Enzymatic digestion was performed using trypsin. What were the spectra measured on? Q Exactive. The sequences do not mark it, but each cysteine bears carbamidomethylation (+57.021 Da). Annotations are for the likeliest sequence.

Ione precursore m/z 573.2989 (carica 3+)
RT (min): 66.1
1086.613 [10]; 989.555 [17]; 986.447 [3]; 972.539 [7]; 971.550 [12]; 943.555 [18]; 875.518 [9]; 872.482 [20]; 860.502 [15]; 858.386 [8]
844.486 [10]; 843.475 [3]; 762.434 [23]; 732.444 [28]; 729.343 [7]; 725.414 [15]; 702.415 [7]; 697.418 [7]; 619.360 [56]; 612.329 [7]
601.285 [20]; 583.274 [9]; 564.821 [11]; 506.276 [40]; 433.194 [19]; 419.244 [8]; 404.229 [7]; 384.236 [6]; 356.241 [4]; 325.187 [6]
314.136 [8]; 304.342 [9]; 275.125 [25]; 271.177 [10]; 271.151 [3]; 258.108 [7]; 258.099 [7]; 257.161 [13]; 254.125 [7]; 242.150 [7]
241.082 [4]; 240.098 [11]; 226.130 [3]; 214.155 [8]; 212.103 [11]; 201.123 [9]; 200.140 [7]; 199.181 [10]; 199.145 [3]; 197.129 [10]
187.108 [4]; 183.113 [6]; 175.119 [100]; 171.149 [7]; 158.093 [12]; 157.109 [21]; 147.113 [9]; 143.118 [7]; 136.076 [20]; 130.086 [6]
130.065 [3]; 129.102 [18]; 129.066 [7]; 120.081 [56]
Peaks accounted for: {"175.119": "y1+", "619.360": "y5+", "506.276": "y4+", "732.444": "y6+", "275.125": "b2+", "157.109": "y1-H2O+", "601.285": "b6+", "433.194": "b4+", "860.502": "y7+", "158.093": "y1-NH3+", "240.098": "internal QE-H2O", "271.177": "y2-NH3+", "583.274": "b6-H2O+", "201.123": "internal LS", "419.244": "y3+", "858.386": "b8+", "214.155": "internal QL-CO", "258.108": "internal QE", "242.150": "internal QL", "729.343": "b7+", "183.113": "internal LS-H2O", "843.475": "y7-NH3+", "986.447": "b9+"}
Proposed sequence: HHTGPAQEQLLSMLR
How sure: confident, 99%
Molecular formula: C73H120N24O22S | Explained intensity: 50% | Bonds covered: 10 of 14 | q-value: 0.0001 | Measured neutral mass: 1716.875 Da